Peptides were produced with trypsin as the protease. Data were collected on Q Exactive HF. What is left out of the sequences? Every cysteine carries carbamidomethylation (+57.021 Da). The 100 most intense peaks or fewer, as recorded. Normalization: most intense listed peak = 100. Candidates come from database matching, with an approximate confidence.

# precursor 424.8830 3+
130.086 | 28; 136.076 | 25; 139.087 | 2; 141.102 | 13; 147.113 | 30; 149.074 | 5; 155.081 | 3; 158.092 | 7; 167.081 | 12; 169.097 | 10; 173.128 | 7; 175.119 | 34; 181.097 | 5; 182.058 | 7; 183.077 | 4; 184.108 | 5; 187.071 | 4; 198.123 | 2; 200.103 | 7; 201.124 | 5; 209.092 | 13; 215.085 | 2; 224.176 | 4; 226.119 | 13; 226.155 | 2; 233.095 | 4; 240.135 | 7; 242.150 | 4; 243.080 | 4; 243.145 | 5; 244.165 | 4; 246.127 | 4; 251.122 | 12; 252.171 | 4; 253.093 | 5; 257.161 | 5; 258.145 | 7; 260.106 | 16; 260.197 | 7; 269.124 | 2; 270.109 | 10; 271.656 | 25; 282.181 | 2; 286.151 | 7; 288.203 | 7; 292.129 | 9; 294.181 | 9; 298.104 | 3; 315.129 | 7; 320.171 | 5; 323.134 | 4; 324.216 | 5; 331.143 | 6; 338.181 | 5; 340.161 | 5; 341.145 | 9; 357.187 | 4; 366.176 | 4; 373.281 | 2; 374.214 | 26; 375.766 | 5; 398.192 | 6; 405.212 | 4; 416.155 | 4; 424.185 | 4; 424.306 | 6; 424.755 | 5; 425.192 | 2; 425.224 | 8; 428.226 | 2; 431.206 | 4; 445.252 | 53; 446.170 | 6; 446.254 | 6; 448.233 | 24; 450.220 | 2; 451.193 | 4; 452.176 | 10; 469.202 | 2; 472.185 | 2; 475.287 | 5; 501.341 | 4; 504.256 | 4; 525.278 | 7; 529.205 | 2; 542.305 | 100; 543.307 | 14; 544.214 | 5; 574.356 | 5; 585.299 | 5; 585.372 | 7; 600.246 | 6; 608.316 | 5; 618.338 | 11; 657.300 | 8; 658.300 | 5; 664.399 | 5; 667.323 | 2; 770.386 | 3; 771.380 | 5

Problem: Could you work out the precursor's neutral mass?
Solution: Mass (neutral) 1271.627 Da, computed as (m/z − 1.00728) × 3.

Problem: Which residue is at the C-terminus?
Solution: Arginine [R].

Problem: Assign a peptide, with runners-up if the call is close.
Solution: MQADATLPAAQR (high, 99%)

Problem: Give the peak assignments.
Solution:
y1-NH3: 158.09
y1: 175.12
int PAA: 240.14
b2-NH3: 243.08
b2: 260.11
y5 2+: 271.66
int LPA: 282.18
y2-NH3: 286.15
int QAD: 315.13
b3: 331.14
y3-NH3: 357.19
y3: 374.21
y4-NH3: 428.23
y4: 445.25
b4: 446.17
y4 isotope: 446.25
y5-NH3: 525.28
y5: 542.31
y5 isotope: 543.31
b6-H2O: 600.25
Apparently also in the isolation window: NKLDHYQILK/3 at m/z 424.58, with y1 147.11, b2 243.15, y2 260.20, y3 373.28, y4 501.34, b5 608.32, y5 664.40, b6 771.38